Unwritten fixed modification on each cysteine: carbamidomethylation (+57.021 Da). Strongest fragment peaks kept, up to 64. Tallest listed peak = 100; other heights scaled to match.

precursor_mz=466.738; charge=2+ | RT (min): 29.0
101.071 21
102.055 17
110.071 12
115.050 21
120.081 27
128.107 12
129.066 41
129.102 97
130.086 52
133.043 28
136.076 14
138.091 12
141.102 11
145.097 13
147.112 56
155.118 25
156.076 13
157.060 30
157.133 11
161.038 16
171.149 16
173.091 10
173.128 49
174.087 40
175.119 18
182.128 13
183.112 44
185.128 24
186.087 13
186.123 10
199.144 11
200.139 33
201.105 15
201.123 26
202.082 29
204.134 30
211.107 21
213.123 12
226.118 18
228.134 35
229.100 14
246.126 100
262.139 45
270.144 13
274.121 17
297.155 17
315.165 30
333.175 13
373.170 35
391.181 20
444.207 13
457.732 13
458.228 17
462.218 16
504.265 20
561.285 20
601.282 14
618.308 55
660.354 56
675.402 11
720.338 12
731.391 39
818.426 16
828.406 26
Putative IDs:
1. NSINLEDK | 0.99
Modifications: none; Formula: C38H65N11O16; Theoretical neutral mass: 931.4611 Da; Share of listed intensity explained: 38%; Bonds covered: 7 of 7; Order not fixed by the main ion series: none
Annotation:
147.112	y1 +K
262.139	y2 +D
391.181	y3 +E
504.265	y4 +L
618.308	y5 +N
731.391	y6 +I
818.426	y7 +S
202.082	b2 +NS
315.165	b3 +I
129.102	y1-H2O
130.086	y1-NH3
373.170	y3-H2O
601.282	y5-NH3
297.155	b3-H2O
174.087	a2
457.732	precursor-H2O^2+
458.228	precursor-NH3^2+
102.055	imm E

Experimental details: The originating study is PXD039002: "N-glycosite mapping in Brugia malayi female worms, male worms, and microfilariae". Sample: Brugia malayi. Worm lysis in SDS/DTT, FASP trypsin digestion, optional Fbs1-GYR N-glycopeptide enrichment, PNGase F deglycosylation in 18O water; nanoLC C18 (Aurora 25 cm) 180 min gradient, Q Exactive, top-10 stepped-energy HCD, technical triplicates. Sample conditions: material: microfilariae; time: microfilariae; treatment: PNGase F deglycosylation in 18O water; extract: total tryptic peptides (no enrichment). The proteins were cleaved with trypsin. Instrument: Q Exactive, HCD.